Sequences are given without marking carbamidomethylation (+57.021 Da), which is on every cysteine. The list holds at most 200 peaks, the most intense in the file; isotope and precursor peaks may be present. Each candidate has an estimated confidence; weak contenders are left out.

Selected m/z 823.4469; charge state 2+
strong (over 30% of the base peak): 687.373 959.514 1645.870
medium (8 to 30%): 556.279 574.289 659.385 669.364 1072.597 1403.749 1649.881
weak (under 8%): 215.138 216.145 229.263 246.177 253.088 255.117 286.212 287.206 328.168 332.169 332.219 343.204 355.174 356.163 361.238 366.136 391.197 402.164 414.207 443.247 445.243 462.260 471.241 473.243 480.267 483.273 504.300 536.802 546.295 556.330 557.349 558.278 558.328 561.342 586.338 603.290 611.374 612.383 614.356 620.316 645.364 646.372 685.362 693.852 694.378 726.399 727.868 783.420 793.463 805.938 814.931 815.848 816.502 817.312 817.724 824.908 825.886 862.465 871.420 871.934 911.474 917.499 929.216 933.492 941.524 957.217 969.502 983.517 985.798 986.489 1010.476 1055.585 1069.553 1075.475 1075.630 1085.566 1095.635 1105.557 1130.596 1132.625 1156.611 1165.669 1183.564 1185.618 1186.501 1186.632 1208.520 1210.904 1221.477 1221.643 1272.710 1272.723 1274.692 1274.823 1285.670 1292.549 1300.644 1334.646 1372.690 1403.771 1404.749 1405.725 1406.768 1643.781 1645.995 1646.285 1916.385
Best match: ELMK[Lactyl]LPSDVVTSVR (prob. 0.75); or something unlisted (prob. 0.25)
Observed mass: 1644.879 Da
Marked peaks: 215.138: a2; 343.204: y3-H2O; 356.163: b3-H2O; 445.243: y4-NH3; 462.260: y4; 480.267: y9 2+; 536.802: y10 2+; 546.295: a4; 556.279: b4-H2O; 558.328: int(LMK[Lactyl]L); 561.342: y5; 574.289: b4; 669.364: b5-H2O; 687.373: b5; 727.868: b13-NH3 2+; 814.931: prec-NH3 2+; 862.465: y8; 959.514: y9; 986.489: b8; 1055.585: y10-NH3; 1072.597: y10; 1085.566: b9; 1272.710: y11; 1285.670: b11; 1372.690: b12; 1403.749: y12; 1404.749: y12 M+1; 1645.870: prec

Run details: The sample comes from Mus musculus. Experimental condition: material: kidney. enzyme=trypsin. Data acquired on timsTOF Pro. The peak lists were processed by MaxQuant, which moves fragments of known charge to their 1+ m/z.